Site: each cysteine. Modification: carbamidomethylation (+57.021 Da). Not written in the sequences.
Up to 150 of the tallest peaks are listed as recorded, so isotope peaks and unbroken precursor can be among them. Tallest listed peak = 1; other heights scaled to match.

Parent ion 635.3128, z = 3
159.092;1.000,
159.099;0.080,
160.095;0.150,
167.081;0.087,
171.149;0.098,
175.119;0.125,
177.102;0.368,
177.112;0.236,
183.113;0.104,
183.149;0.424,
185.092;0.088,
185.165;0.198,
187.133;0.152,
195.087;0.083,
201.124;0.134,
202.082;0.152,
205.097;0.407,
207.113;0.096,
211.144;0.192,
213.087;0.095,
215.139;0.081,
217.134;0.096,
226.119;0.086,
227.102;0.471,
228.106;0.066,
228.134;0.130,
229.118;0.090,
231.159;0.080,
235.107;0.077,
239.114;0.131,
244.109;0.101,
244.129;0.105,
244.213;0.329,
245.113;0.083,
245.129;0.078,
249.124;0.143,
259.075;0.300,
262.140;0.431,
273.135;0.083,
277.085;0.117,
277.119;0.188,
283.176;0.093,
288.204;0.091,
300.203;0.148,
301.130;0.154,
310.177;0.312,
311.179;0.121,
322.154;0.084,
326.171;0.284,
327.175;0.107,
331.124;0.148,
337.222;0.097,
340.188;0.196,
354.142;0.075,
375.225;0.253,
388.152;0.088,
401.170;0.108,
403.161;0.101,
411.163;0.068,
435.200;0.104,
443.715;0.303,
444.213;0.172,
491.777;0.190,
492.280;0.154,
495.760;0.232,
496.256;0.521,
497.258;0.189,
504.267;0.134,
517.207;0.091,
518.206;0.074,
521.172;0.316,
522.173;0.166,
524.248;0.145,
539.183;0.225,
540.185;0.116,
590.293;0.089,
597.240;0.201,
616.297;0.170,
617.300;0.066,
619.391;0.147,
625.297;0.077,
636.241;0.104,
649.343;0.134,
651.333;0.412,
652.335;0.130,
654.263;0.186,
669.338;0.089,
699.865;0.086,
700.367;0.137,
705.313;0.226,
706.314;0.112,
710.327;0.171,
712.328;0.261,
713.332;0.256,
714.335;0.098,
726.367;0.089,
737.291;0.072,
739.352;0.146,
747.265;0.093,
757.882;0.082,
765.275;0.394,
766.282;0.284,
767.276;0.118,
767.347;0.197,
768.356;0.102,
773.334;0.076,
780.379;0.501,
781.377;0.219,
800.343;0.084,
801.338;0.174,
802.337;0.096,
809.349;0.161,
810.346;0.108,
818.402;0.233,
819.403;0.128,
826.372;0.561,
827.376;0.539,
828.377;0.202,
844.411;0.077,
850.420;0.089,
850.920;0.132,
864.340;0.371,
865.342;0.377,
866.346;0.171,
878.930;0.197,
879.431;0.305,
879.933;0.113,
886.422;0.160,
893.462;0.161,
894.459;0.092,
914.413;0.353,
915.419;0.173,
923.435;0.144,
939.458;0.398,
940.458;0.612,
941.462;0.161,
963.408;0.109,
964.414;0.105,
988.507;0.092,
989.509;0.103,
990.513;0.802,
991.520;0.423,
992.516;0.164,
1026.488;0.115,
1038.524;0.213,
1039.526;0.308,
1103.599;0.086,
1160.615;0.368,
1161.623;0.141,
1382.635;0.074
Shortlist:
* FGWDTHGLPIEFEIDK - 99%
Formula: C90H126N20O26; Calculated monoisotopic mass: 1902.9152 Da; Mass error: +0.7 ppm; Share of listed intensity explained: 35%; Cleavages seen: 13 of 15; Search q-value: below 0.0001; Protein: isoleucine--tRNA ligase (EHI_177660, C4LY19); Location: 83-98; Stretches of unproven order: W3-D4, D15-K16
Marked peaks: y2 262.140; y3 375.225; y4 504.267; y5 651.333; y5^2 326.171; y6 780.379; y7 893.462; y8 990.513; y8^2 495.760; y9 1103.599; y10 1160.615; y11^2 649.343; y12^2 699.865; y14^2 850.420; y15^2 878.930; b2 205.097; b7 801.338; b7^2 401.170; b8 914.413; y2-H2O 244.129; a2 177.102; a7 773.334; a8 886.422; int. PIE 340.188; int. DTH 354.142; int. WDT 403.161; int. DTHG 411.163; int. PIEFE 616.297; imm. W 159.092; imm. W isotope 160.095; int. PIEFE isotope 617.300; y5 isotope 652.335; y12^2 isotope 700.367; y6 isotope 781.377; b7 isotope 802.337; y14^2 isotope 850.920; y15^2 isotope 879.431; y15^2 2nd isotope 879.933; y7 isotope 894.459; b8 isotope 915.419; y8 isotope 991.520; y8 2nd isotope 992.516; y10 isotope 1161.623

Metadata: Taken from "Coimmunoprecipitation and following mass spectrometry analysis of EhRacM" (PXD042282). Taxonomy: Entamoeba histolytica HM-1:IMSS. Sample conditions: strain: HM-1:IMSS; material: trophozoites; genotype: empty vector (pEhEx-HA mock); treatment: DSP crosslinking; medium: BIS medium; extract: anti-HA co-immunoprecipitation eluate. Digestion protease: trypsin. Instrument of acquisition: Orbitrap Fusion Lumos.